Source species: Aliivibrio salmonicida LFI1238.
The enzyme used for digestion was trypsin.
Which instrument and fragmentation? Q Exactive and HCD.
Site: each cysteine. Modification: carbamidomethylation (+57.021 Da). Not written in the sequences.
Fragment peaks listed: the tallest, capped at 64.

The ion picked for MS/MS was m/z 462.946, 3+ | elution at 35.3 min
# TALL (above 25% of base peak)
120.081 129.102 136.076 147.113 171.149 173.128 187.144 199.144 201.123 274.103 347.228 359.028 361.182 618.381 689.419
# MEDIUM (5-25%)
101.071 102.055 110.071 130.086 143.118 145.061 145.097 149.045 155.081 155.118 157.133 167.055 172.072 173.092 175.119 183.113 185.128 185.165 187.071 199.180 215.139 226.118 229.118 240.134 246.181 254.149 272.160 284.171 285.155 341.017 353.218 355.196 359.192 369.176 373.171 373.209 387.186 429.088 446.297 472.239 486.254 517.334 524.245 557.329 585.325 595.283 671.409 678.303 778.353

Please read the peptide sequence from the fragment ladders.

Neutral mass 1385.816 Da (precursor m/z 462.946, 3+).

The y series goes from the C-terminus, and its starting value is water plus a proton (19.018):
y1 147.113: +128.095 = K
y2 246.181: +99.068 = V
y3 347.228: +101.047 = T
y4 446.297: +99.069 = V
y5 517.334: +71.037 = A
y6 618.381: +101.047 = T
y7 689.419: +71.038 = A
Whole peptide (MH+) minus the last y ion: 697.40 = residues left unassigned

The b ions, taken from the N-terminus, build up from a proton (1.007):
b2 199.144: +198.137 = a gap consistent with V + V
b 585.325: +386.181 = residues left unassigned

Joining the ladders at b 585.325 and y 689.419: 113.09 = L/I

From these steps alone: (198.137 Da)(386.181 Da)LATAVTVK. Leu and Ile weigh the same, so both are written L.

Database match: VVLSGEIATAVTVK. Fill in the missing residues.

198.137: VV, 198.137 by calculation
386.181: LSGE, 386.180 by calculation
Total: 1385.813 Da calculated, 1385.816 Da from the precursor.

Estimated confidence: 99%
Annotated peaks: 102.055 imm. E, 129.102 y1-H2O+, 130.086 y1-NH3+, 147.113 y1+, 171.149 a2+, 199.144 b2+, 215.139 y4-NH3++, 246.181 y2+, 254.149 internal-TAV-H2O, 272.160 internal-TAV, 274.103 internal-SGE, 347.228 y3+, 373.209 internal-TAVT, 387.186 internal-LSGE, 446.297 y4+, 517.334 y5+, 557.329 a6+, 585.325 b6+, 618.381 y6+, 671.409 y7-H2O+, 689.419 y7+